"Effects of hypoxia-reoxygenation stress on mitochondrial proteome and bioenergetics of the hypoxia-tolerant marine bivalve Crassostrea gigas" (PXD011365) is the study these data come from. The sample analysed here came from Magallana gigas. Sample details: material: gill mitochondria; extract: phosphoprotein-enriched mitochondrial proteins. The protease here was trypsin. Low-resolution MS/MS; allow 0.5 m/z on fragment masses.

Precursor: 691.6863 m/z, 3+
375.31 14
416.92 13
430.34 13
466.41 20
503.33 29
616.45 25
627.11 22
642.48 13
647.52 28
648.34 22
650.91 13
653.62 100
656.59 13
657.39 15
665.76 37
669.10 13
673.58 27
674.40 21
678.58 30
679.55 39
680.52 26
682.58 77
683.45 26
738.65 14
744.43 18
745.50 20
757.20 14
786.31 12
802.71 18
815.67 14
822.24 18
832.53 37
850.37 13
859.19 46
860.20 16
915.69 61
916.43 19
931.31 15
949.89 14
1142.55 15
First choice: DQLLEREEEVSELKAER (0.99)
Modifications: none | Precursor error: -0.7 ppm | Intensity explained: 42% | Residues the ladder does not order: E5-E9, A15-E16
Matched peaks:
375.31,y3
503.33,y4
616.45,y5
745.50,y6
832.53,y7
416.92,y7 2+
466.41,y8 2+
802.71,y13 2+
859.19,y14 2+
915.69,y15 2+
653.62,y16 3+
1142.55,b9
949.89,b16 2+
650.91,y11-H2O 2+